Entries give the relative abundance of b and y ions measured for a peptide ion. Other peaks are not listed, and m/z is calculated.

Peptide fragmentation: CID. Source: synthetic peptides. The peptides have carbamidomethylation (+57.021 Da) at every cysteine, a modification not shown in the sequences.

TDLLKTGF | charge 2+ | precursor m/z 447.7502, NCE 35
	(166.086,6) y1
	(217.082,49) b2
	(223.108,2) y2
	(283.171,4) y5^2
	(286.176,1) b5^2
	(324.155,7) y3
	(330.166,39) b3
	(339.713,13) y6^2
	(365.211,1) b7^2
	(397.226,9) y7^2
	(443.250,1) b4
	(452.250,12) y4
	(565.334,66) y5
	(571.345,3) b5
	(672.393,2) b6
	(678.419,100) y6
	(729.414,5) b7
	(793.445,3) y7

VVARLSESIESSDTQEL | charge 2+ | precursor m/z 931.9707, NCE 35
	(261.145,1) y2
	(270.181,1) b3
	(389.203,8) y3
	(421.740,1) b8^2
	(426.282,14) b4
	(478.282,4) b9^2
	(490.251,9) y4
	(539.366,13) b5
	(586.320,5) b11^2
	(605.278,13) y5
	(626.398,17) b6
	(687.349,15) b13^2
	(692.310,19) y6
	(737.873,12) b14^2
	(755.441,48) b7
	(779.342,64) y7
	(797.384,7) y14^2
	(801.902,38) b15^2
	(832.902,20) y15^2
	(842.473,35) b8
	(866.423,98) b16^2
	(908.384,69) y8
	(955.557,90) b9
	(1021.468,13) y9
	(1084.600,100) b10
	(1108.500,27) y10
	(1171.632,52) b11
	(1237.543,9) y11
	(1258.664,39) b12
	(1324.575,9) y12
	(1373.691,30) b13
	(1437.659,5) y13
	(1474.738,17) b14
	(1593.760,1) y14
	(1602.797,13) b15
	(1664.797,2) y15

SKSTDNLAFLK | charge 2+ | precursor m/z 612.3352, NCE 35
	(216.134,15) b2
	(260.124,4) b5^2
	(260.197,4) y2
	(303.166,3) b3
	(317.146,1) b6^2
	(404.214,1) b4
	(407.265,8) y3
	(409.206,1) b8^2
	(461.256,1) y8^2
	(478.302,6) y4
	(482.740,1) b9^2
	(504.772,1) y9^2
	(519.241,26) b5
	(539.282,1) b10^2
	(568.819,6) y10^2
	(591.386,3) y5
	(633.284,1) b6
	(705.429,33) y6
	(746.368,2) b7
	(817.405,5) b8
	(820.456,9) y7
	(921.504,21) y8
	(964.473,9) b9
	(1008.536,100) y9
	(1077.557,13) b10
	(1136.631,1) y10

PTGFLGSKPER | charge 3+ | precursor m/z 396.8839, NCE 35
	(175.119,23) y1
	(199.108,11) b2
	(201.111,4) y3^2
	(256.129,2) b3
	(265.158,1) y4^2
	(304.162,2) y2
	(308.674,3) y5^2
	(337.185,9) y6^2
	(401.214,12) y3
	(403.198,4) b4
	(443.245,4) b9^2
	(467.261,7) y8^2
	(495.772,88) y9^2
	(507.766,16) b10^2
	(516.282,8) b5
	(529.309,8) y4
	(546.296,100) y10^2
	(573.303,2) b6
	(616.341,4) y5
	(660.335,2) b7
	(673.363,10) y6
	(786.447,2) y7
	(788.430,1) b8
	(885.483,1) b9

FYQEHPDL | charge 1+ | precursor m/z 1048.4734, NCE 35
	(311.139,1) b2
	(344.182,2) y3
	(439.198,3) b3
	(481.241,6) y4
	(568.240,6) b4
	(610.283,3) y5
	(705.299,100) b5
	(738.342,2) y6
	(802.352,4) b6
	(901.405,1) y7
	(917.379,17) b7

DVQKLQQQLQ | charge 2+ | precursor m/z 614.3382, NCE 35
	(215.103,3) b2
	(260.160,14) y2
	(343.161,8) b3
	(388.219,15) y3
	(420.732,1) b7^2
	(471.256,12) b4
	(484.762,26) b8^2
	(507.291,22) y8^2
	(516.278,39) y4
	(541.304,43) b9^2
	(556.825,2) y9^2
	(584.340,30) b5
	(644.336,25) y5
	(712.399,62) b6
	(757.420,16) y6
	(840.457,34) b7
	(885.515,14) y7
	(968.516,35) b8
	(1013.574,4) y8
	(1081.600,100) b9

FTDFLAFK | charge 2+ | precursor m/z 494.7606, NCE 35
	(147.113,3) y1
	(249.123,24) b2
	(294.181,12) y2
	(313.189,1) y5^2
	(364.150,8) b3
	(365.218,28) y3
	(370.703,1) y6^2
	(421.226,3) y7^2
	(478.302,17) y4
	(511.219,4) b4
	(624.303,13) b5
	(625.371,20) y5
	(695.340,6) b6
	(740.398,100) y6
	(841.445,23) y7
	(842.408,14) b7